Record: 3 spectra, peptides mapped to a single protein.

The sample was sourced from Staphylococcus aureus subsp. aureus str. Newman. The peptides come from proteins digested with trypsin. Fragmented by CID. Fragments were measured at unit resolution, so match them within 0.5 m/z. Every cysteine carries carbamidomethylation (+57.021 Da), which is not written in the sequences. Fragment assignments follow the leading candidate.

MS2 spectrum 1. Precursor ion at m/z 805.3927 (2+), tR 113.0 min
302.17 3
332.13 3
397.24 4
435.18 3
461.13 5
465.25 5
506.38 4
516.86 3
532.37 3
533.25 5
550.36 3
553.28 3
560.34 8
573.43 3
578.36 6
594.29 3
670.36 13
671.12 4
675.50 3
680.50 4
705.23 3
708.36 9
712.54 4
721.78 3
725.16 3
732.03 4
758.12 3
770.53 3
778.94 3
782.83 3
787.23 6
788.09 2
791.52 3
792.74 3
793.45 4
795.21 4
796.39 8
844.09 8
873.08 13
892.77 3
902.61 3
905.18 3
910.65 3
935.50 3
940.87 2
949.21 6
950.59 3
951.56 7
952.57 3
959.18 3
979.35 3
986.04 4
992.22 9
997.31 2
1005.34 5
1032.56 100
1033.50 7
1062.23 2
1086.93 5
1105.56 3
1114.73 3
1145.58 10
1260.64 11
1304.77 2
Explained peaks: {"b3-H2O": 332.13, "y3": 435.18, "b4": 465.25, "a5": 550.36, "b5-H2O": 560.34, "b5": 578.36, "b6": 675.50, "y5": 708.36, "precursor-H2O 2+": 796.39, "b8": 902.61, "y7": 935.50, "y8": 1032.56, "y8 13C": 1033.50, "y9": 1145.58, "y10": 1260.64, "b11": 1304.77}
What it could be:
1. YSVDLPNLCIEMR, high

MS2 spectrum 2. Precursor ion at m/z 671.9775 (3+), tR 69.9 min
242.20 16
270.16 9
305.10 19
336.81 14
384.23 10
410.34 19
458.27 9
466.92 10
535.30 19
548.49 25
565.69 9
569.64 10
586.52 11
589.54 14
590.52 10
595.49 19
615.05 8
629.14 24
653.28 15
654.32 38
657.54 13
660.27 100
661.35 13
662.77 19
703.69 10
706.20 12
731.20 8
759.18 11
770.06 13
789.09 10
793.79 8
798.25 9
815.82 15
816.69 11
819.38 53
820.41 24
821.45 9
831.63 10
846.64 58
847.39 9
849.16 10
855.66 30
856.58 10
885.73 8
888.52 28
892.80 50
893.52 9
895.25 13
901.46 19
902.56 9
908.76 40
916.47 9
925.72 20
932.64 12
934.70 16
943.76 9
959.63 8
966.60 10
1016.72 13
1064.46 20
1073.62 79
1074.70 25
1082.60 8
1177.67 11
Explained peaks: {"y3": 305.10, "y6 2+": 336.81, "y7 2+": 410.34, "y8 2+": 466.92, "y5": 535.30, "y9 2+": 548.49, "y6-H2O": 654.32, "y11 2+": 706.20, "y12 2+": 770.06, "b13 2+": 798.25, "y7": 819.38, "b14-H2O 2+": 846.64, "y14 2+": 849.16, "b14 2+": 855.66, "y15 2+": 892.80, "y8": 932.64, "b9": 1082.60}
What it could be:
1. ETSGTKWEYIFHDDASK, high

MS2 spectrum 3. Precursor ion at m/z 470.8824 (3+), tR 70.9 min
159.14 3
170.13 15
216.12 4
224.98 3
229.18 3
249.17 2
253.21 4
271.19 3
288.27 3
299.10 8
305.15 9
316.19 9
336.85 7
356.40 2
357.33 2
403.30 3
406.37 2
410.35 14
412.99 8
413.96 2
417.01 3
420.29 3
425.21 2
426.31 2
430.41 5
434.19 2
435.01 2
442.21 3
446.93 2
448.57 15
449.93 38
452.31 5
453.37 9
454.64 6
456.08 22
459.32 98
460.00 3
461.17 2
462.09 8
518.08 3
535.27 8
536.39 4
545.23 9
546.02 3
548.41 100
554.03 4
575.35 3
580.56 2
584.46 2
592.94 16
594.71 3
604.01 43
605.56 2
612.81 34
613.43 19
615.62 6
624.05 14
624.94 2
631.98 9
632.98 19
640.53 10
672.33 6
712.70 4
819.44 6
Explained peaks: {"y2-H2O": 216.12, "y3": 305.15, "b2": 316.19, "y6 2+": 336.85, "y7 2+": 410.35, "y4": 420.29, "y5": 535.27, "y9 2+": 548.41, "y10-H2O 2+": 604.01, "y10 2+": 612.81, "b10-H2O 2+": 624.05, "b10 2+": 632.98, "y6": 672.33, "y7": 819.44}
What it could be:
1. WEYIFHDDASK, high

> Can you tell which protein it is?
Homoserine kinase (thrB, A6QGN2).

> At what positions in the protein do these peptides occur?
ETSGTKWEYIFHDDASK (37-53), WEYIFHDDASK (43-53), YSVDLPNLCIEMR (74-86).

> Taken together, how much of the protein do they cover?
Coverage: 30 of 304 residues, 10%.